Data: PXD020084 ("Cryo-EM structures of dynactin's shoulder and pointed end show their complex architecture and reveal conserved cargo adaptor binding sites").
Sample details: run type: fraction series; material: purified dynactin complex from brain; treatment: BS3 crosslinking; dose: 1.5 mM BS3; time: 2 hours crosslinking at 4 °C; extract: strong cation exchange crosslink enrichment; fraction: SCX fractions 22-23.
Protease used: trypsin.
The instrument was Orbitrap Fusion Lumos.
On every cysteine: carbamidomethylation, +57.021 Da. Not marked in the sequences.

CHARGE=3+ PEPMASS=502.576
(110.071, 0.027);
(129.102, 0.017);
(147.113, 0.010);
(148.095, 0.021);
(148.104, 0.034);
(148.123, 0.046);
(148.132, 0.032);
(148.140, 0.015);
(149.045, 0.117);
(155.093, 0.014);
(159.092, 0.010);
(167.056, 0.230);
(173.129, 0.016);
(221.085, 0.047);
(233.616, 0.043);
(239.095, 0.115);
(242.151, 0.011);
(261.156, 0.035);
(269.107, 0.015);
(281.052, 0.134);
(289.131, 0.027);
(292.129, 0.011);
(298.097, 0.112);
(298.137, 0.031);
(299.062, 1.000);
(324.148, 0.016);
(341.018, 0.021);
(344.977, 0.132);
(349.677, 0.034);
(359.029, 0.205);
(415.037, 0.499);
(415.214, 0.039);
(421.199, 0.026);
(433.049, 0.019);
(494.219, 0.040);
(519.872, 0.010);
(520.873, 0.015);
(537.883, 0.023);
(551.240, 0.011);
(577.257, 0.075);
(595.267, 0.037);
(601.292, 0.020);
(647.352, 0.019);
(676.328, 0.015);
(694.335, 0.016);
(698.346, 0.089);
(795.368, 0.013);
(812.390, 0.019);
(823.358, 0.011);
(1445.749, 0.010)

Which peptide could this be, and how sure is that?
{"HCPVTVNPWHMK": "99%"}

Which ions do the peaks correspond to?
110.071 is H immonium, 129.102 is y1-H2O, 147.113 is y1, 159.092 is W immonium, 289.131 is b5-H2O 2+, 298.097 is b2, 298.137 is b5 2+, 349.677 is y5 2+, 415.214 is y3, 494.219 is b4, 577.257 is b5-H2O, 595.267 is b5, 601.292 is y4, 676.328 is b6-H2O, 694.335 is b6, 698.346 is y5, 795.368 is y6-NH3, 812.390 is y6

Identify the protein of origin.
Kelch-like protein 2 (KLHL2, O95198), residues 29 to 40.

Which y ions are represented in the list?
y1, y3, y4, y5 and y6.

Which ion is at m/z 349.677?
The ion at m/z 349.677 is y5 2+, corresponding to the last 5 residues (PWHMK), charge 2+.